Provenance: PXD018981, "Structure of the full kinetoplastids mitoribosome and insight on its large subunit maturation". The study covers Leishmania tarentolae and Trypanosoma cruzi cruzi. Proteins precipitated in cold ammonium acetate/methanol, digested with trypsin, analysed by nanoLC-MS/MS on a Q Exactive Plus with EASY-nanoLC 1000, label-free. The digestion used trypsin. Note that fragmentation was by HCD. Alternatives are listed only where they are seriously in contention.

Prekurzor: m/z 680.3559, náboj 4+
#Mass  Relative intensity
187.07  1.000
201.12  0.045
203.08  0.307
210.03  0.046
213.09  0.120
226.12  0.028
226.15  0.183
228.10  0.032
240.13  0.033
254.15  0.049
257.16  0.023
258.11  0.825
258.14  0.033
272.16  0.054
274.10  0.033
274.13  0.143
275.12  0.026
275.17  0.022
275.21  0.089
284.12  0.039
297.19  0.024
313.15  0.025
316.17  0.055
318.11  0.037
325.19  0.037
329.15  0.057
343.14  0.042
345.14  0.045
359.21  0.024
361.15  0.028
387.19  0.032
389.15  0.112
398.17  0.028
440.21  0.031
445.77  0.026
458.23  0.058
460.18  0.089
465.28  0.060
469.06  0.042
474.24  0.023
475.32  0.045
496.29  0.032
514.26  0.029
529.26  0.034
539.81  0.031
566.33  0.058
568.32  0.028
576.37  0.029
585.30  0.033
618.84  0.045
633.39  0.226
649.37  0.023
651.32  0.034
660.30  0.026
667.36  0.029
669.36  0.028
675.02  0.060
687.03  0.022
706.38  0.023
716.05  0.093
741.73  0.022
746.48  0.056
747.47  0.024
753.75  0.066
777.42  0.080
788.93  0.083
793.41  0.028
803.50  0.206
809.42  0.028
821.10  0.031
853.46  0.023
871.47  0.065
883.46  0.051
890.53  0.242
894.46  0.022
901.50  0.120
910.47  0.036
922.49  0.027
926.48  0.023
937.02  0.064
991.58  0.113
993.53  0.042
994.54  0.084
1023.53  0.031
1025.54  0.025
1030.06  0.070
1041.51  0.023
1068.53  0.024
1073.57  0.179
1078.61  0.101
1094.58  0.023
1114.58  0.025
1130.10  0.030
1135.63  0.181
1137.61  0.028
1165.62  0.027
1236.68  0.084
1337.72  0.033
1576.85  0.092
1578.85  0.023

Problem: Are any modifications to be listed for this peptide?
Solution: No modifications to list.

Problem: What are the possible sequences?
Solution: DAAMALSADAPKPAATTGSTSGIGTSIKK
Assignment confidence: 0.99

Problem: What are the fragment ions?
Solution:
187.07 → b2
258.11 → b3
203.08 → int. AM
890.53 → y9
633.39 → y6
803.50 → y8
226.15 → int. PK
1135.63 → y12
1073.57 → y23(2+)
901.50 → y19(2+)
991.58 → y10
389.15 → b4
1078.61 → y11
716.05 → y23(3+)
1576.85 → y17
460.18 → b5
275.21 → y2
1236.68 → y13
994.54 → y21(2+)
788.93 → y17(2+)
777.42 → y25(3+)
1030.06 → y22(2+)
753.75 → y24(3+)
937.02 → y20(2+)
465.28 → int. PKPAA
566.33 → int. PKPAAT
746.48 → y7
316.17 → int. MAL
272.16 → int. ALS
254.15 → int. ALS-H2O
475.32 → y4
201.12 → int. LS
618.84 → y13(2+)
345.14 → int. SADA
284.12 → int. DAP
258.14 → int. SGI
1337.72 → y14
240.13 → int. PAA
496.29 → y10(2+)
539.81 → y11(2+)
821.10 → y26(3+)
1130.10 → y24(2+)
576.37 → y5
568.32 → y12(2+)
361.15 → a4
1165.62 → y25(2+)
445.77 → y9(2+)
660.30 → b7
297.19 → int. APK
687.03 → y22(3+)
Likely co-fragmented peptide: ELRDHFKDKPWALEQK (3+), giving y2 275.17, b4 514.26, b5 651.32, y7 871.47, b8 1041.51, y9 1114.58